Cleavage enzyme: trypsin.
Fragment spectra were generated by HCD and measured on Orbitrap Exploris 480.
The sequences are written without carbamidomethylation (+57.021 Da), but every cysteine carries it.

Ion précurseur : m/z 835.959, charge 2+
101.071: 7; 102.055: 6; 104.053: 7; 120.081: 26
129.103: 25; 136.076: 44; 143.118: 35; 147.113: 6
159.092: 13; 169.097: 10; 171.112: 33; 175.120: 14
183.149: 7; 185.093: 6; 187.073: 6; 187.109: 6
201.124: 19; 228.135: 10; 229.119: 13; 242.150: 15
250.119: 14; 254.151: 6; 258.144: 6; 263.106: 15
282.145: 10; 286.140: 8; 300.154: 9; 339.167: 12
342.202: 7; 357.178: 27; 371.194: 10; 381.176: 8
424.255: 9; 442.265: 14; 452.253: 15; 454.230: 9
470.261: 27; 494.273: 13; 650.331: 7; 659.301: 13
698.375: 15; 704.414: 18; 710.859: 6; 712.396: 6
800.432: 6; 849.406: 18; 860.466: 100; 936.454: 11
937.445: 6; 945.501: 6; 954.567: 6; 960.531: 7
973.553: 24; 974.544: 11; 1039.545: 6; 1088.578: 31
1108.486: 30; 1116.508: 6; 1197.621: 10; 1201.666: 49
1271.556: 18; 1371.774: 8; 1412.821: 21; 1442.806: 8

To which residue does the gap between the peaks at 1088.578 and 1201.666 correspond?
Gap: 113.088 | Match: leucine or isoleucine (L/I) | Residue mass: 113.084

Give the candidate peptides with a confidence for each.
EVAGILDIPIGTVMSR
Posterior probability: 99%

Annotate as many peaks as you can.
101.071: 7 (none); 102.055: 6 (a1+); 104.053: 7 (imm M); 120.081: 26 (none)
129.103: 25 (none); 136.076: 44 (none); 143.118: 35 (int VA-CO); 147.113: 6 (none)
159.092: 13 (none); 169.097: 10 (none); 171.112: 33 (int VA); 175.120: 14 (y1+)
183.149: 7 (none); 185.093: 6 (none); 187.073: 6 (none); 187.109: 6 (none)
201.124: 19 (a2+); 228.135: 10 (int VAG); 229.119: 13 (b2+); 242.150: 15 (int AGI)
250.119: 14 (none); 254.151: 6 (none); 258.144: 6 (int GTV); 263.106: 15 (none)
282.145: 10 (b3-H2O+); 286.140: 8 (none); 300.154: 9 (b3+); 339.167: 12 (b4-H2O+)
342.202: 7 (int ILD); 357.178: 27 (b4+); 371.194: 10 (none); 381.176: 8 (none)
424.255: 9 (none); 442.265: 14 (a5+); 452.253: 15 (b5-H2O+); 454.230: 9 (none)
470.261: 27 (b5+); 494.273: 13 (none); 650.331: 7 (y6+); 659.301: 13 (none)
698.375: 15 (b7+); 704.414: 18 (none); 710.859: 6 (none); 712.396: 6 (none)
800.432: 6 (none); 849.406: 18 (none); 860.466: 100 (y8+); 936.454: 11 (none)
937.445: 6 (none); 945.501: 6 (none); 954.567: 6 (none); 960.531: 7 (none)
973.553: 24 (y9+); 974.544: 11 (none); 1039.545: 6 (none); 1088.578: 31 (y10+)
1108.486: 30 (none); 1116.508: 6 (none); 1197.621: 10 (none); 1201.666: 49 (y11+)
1271.556: 18 (none); 1371.774: 8 (y13+); 1412.821: 21 (none); 1442.806: 8 (y14+)

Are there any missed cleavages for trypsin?
None present.

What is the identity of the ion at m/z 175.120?
Identity of m/z 175.120: y1+ - the last residue (R), charge 1+.

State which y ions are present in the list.
y1, y6, y8, y9, y10, y11, y13 and y14.